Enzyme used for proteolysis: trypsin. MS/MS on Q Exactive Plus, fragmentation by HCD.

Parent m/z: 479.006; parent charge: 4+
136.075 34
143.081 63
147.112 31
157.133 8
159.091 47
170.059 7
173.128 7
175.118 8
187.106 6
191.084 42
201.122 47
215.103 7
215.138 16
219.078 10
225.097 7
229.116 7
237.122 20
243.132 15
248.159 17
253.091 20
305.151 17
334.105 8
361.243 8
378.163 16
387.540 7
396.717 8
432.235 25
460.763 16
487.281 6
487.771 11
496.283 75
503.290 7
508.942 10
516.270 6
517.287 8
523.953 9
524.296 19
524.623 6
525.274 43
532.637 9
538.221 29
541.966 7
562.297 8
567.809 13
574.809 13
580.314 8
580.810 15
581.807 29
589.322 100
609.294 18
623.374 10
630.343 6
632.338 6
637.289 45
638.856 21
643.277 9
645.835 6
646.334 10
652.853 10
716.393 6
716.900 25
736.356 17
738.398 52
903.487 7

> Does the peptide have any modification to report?
Yes, the peptide carries deamidation on N3.

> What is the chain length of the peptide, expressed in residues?
The peptide is 17 residues long.

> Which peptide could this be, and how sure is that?
DLN[Deamidated]HGVVWASSRTRVSK
Confidence in the match: fairly confident, 95%
Close rivals: none found

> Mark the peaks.
y1 147.112 | y8^2 460.763 | y9^2 496.283 | y10^2 589.322 | y11^2 638.856 | y13^2 716.900 | y14^3 523.953 | y15^3 562.297 | b2 229.116 | b5 538.221 | b6 637.289 | b7 736.356 | y8-17 903.487 | y9-18^2 487.281 | y9-17^2 487.771 | y10-18^2 580.314 | y10-17^2 580.810 | y11-17^2 630.343 | a2 201.122 | a6 609.294 | internal VS 187.106 | internal N[Deamidated]H-28 225.097 | internal N[Deamidated]H 253.091 | Imm-W 159.091

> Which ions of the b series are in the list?
b2, b5, b6 and b7.

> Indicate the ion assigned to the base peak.
Peak at m/z 589.322, assigned y10^2: the last 10 residues (WASSRTRVSK), charge 2+.

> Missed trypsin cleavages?
Missed cleavages: 2; C-terminal to R12 and R14.